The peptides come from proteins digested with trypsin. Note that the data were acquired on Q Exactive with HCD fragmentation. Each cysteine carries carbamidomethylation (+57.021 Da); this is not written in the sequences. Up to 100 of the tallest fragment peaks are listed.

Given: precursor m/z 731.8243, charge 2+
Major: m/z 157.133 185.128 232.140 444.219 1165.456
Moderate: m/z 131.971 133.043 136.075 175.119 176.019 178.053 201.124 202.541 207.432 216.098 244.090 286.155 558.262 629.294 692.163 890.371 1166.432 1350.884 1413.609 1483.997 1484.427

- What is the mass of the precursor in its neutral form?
  Computed: 1461.634 Da. Method: (m/z − 1.00728) × 2.

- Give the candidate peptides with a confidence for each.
  ALIDCCTANPDGR
Estimated probability: 0.99

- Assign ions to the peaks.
  y1 (175.12); y2 (232.14); y4 (444.22); y5 (558.26); y6 (629.29); y8 (890.37); b2 (185.13); a2 (157.13); immonium C(cam) (133.04)

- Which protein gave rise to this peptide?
  ATP citrate synthase (LOC112275098, A9RFY5), residues 320 to 332 (shared; other genes: 1).

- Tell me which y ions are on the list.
  y1, y2, y4, y5, y6 and y8.

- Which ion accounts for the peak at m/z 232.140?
  The ion observed at m/z 232.140 is y2. It represents the last 2 residues (GR), charge 1+.